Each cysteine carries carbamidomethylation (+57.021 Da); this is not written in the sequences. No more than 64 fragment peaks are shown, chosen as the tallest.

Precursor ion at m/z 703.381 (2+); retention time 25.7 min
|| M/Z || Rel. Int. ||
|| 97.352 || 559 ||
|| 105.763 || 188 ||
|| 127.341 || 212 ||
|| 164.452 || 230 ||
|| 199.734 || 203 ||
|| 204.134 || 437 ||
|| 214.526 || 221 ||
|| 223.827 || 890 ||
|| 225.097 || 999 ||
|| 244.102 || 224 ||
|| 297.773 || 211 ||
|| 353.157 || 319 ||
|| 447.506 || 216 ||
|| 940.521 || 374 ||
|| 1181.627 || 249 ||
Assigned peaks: 204.134 is y2 | 225.097 is b2 | 353.157 is b3 | 940.521 is y9
Likeliest peptide: SHQLAHKATVEGK (confidence 90%)
Modified residues: none
Chemical formula: C60H100N20O19
Share of listed intensity explained: 38%
Bonds covered: 4 of 12
From protein: 3-ketoacyl-CoA thiolase (fadA, Q88L01)
Precursor neutral mass: 1404.747 Da

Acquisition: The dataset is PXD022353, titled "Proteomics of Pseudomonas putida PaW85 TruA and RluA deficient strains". Organism(s): Pseudomonas putida KT2440. Cleavage enzyme: trypsin. Recorded on LTQ Orbitrap XL.